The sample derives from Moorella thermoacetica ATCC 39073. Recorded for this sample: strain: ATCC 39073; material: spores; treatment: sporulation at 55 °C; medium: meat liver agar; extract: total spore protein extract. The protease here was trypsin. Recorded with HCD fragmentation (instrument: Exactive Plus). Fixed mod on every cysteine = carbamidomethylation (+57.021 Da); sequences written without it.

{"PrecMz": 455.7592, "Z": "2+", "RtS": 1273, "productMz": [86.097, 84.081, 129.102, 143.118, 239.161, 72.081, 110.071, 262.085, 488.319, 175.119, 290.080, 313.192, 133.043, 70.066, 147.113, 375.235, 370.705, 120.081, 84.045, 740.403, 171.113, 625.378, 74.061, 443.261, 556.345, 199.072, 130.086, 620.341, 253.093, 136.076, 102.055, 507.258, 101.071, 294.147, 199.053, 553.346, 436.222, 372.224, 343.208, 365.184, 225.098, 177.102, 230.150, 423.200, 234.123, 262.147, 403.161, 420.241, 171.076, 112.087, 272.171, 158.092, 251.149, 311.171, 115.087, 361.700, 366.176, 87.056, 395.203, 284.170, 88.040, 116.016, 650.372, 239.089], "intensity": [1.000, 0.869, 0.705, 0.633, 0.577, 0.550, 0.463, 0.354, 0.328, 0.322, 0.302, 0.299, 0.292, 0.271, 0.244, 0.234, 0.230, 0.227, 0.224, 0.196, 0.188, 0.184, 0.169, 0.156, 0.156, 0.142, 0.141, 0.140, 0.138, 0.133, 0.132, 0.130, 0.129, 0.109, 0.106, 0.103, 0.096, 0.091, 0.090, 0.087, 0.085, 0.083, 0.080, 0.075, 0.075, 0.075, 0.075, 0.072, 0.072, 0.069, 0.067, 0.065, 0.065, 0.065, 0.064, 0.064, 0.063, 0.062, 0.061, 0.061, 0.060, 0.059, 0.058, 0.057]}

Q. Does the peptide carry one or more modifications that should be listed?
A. Modifications to report: none.

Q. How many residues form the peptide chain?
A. It contains 8 residues.

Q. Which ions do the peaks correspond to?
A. 175.119 [y1+ +R], 375.235 [y3+ +IS], 488.319 [y4+ +L], 625.378 [y5+ +H], 313.192 [y5++], 740.403 [y6+ +D], 370.705 [y6++], 420.241 [y7++ +V], 171.113 [b2+ +AV], 423.200 [b4+ +DH], 158.092 [y1-NH3+], 361.700 [y6-H2O++], 143.118 [a2+], 395.203 [a4+], 366.176 [DHL internal], 72.081 [immonium V], 86.097 [immonium L/I], 88.040 [immonium D], 110.071 [immonium H], 112.087 [immonium R-NH3]

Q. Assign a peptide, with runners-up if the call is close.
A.
  AVDHLISR | almost certain, 99%
Probable co-eluting peptide: CELAAAM(+15.99)K, charge 2, m/z 455.21; its peaks: 147.113 [y1+], 290.080 [b2+], 294.147 [y2+], 365.184 [y3+], 403.161 [b3+], 436.222 [y4+], 507.258 [y5+], 620.341 [y6+]